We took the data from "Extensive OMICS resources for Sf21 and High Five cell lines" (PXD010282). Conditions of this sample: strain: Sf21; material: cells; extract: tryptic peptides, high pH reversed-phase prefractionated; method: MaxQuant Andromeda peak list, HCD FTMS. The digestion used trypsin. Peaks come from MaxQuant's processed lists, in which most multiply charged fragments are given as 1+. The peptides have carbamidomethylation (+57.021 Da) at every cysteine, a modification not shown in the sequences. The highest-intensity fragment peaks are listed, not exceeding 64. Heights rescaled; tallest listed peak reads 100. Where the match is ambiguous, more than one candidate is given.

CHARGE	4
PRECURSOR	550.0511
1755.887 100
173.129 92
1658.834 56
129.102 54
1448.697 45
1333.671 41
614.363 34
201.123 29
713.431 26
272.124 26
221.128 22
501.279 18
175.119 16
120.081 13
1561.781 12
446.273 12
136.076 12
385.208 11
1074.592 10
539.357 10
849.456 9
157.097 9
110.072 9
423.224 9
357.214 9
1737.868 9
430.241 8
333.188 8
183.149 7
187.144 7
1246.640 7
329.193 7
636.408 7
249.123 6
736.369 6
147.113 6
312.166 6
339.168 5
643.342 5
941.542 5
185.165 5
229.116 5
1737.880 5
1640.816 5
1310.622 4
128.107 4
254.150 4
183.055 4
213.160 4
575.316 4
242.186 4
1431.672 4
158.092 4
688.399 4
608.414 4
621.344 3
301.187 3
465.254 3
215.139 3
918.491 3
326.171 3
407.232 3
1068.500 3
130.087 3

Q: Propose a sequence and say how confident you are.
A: SLIKPPIDSGDRTELEISAR - 99%

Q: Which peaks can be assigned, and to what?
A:
y(1)-NH3 158.092
a(2) 173.129
y(1) 175.119
b(2) 201.123
internal ID 229.116
internal IK 242.186
internal PID 326.171
y(3) 333.188
internal PPID 423.224
y(4) 446.273
b(5) 539.357
y(5) 575.316
a(6) 608.414
b(6) 636.408
y(6) 688.399
y(8) 918.491
y(9) 1074.592
y(11) 1246.640
y(12) 1333.671
y(13)-NH3 1431.672
y(13) 1448.697
y(14) 1561.781
y(15)-H2O 1640.816
y(15) 1658.834
y(16)-H2O 1737.880
y(16) 1755.887

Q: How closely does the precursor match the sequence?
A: Compared with the calculated m/z (550.0510), the error amounts to +0.1 ppm.